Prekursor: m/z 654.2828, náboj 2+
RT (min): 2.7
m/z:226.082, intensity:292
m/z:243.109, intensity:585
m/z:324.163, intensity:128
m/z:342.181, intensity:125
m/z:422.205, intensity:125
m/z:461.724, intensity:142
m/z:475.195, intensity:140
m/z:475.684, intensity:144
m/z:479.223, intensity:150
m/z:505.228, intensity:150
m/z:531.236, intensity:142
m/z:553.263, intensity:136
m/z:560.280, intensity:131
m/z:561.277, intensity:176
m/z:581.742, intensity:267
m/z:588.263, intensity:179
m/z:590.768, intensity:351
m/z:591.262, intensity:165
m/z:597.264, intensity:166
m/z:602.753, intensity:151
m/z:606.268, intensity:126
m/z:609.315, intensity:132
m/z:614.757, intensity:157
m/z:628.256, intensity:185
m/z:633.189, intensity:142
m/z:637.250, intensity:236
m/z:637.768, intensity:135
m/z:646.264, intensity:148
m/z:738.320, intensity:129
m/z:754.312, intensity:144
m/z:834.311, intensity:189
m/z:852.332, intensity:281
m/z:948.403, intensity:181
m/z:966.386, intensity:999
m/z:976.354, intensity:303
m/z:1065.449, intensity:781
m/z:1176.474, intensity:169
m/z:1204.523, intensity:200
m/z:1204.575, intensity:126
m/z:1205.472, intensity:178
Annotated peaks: y4+ at 422.205, y5+ +G at 479.223, y8+ +DEE at 852.332, y9+ +N at 966.386, y10+ +V at 1065.449, y11++ +Q at 597.264, b2+ +NQ at 243.109, b3+ +V at 342.181, y11-NH3+ at 1176.474, y11-H2O++ at 588.263, b2-NH3+ at 226.082, b3-H2O+ at 324.163
Peptide: NQVNDEEGMGSK
Probability correct: 0.99
PTMs: none; Monoisotopic mass: 1306.5459 Da; Intensity explained: 45%; Neutral mass: 1306.551 Da

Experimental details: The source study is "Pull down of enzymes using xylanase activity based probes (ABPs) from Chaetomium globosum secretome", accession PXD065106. The sample was taken from Chaetomium globosum. The sample: material: secretome; medium: Mandels medium with 10 g/L arabinoxylan; extract: streptavidin bead pull-down, tryptic digest. Enzyme: trypsin. The measurements were made on timsTOF HT.